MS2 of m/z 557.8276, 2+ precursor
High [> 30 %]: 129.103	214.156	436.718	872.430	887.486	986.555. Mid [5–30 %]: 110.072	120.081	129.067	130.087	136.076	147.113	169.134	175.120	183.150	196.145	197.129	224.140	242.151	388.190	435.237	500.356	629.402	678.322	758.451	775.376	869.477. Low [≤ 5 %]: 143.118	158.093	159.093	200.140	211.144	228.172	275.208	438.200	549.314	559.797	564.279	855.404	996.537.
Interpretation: KVEEEVILR
Assignment confidence: firm
Modifications: none
Formula: C49H87N13O16
Monoisotopic mass: 1113.6394 Da
Backbone bonds with an ion: 6 of 8
Peak identities: 158.093 [y1-NH3], 175.120 [y1], 211.144 [b2-NH3], 228.172 [b2], 500.356 [y4], 549.314 [parent-NH3²⁺], 629.402 [y5], 758.451 [y6], 869.477 [y7-H2O], 887.486 [y7], 986.555 [y8]

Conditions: The sample was digested using trypsin. Dissociation method: HCD.